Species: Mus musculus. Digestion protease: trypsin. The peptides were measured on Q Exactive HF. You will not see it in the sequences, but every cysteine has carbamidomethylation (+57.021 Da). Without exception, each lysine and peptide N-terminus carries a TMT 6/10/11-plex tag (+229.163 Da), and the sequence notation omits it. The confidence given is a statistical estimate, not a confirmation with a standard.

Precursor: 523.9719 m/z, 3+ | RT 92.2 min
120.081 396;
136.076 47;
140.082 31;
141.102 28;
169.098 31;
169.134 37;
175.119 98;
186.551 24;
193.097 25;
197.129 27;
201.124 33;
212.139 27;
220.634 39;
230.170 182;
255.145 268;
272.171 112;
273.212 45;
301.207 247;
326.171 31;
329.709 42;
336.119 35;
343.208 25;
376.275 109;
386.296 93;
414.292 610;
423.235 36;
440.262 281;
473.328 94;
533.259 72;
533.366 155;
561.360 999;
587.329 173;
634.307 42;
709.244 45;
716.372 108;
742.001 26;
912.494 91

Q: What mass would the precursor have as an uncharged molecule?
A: Subtract 1.00728 from the m/z and multiply the result by 3: 1568.894 Da.

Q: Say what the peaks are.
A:
- 120.081: imm(F)
- 141.102: int PA-CO
- 169.098: int PA
- 169.134: int PV-CO
- 175.119: y1
- 197.129: int PV
- 220.634: y4++
- 230.170: whole tag
- 255.145: y2-NH3
- 272.171: y2
- 273.212: a1
- 301.207: b1
- 326.171: int PVE
- 343.208: y3
- 386.296: a2
- 414.292: b2
- 423.235: y4-NH3
- 440.262: y4
- 533.366: a3
- 561.360: b3
- 587.329: y5
- 716.372: y6
- 912.494: y8

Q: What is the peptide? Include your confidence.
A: ALFPPVEFPAPR (confidence 0.99)

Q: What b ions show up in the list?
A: b1, b2 and b3.

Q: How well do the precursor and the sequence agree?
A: theoretical_mz=523.9712; error=+1.3 ppm.

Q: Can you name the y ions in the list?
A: y1, y2, y3, y4, y5, y6 and y8.

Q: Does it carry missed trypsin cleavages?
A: None were missed.